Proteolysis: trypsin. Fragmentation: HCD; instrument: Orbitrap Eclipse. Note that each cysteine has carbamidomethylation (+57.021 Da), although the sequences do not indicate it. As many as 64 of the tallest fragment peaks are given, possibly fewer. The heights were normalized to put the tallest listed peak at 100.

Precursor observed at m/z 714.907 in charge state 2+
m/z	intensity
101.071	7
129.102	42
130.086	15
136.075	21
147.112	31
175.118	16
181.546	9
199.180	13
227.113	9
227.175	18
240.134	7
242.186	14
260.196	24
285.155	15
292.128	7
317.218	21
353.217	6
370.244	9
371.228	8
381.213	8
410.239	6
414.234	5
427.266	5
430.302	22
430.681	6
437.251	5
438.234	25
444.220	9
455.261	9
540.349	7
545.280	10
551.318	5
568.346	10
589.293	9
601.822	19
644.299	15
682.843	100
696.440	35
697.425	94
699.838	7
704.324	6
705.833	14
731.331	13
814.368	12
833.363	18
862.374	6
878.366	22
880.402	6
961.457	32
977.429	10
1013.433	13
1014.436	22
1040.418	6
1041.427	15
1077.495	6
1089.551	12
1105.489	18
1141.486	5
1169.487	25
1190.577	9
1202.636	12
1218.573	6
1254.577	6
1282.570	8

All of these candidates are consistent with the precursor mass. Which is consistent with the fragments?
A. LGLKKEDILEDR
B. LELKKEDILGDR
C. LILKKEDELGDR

Pick C, LILKKEDELGDR. The matched b and y ions number 1 for A, 2 for B and 10 for C.

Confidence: 99%
Identified fragments: y1 = 175.118, y5 = 589.293, y6 = 704.324, y7 = 833.363, y8 = 961.457, y9 = 1089.551, y9^2 = 545.280, y10 = 1202.636, y10^2 = 601.822, b2 = 227.175, a2 = 199.180
Likely co-fragmented peptide: SRAEAESM[+15.9949]YQIK/2 at m/z 714.84, with y1 = 147.112, y2 = 260.196, b4 = 444.220, y4 = 551.318, b6 = 644.299, b7 = 731.331, b8 = 878.366, b9 = 1041.427, b10 = 1169.487, b11 = 1282.570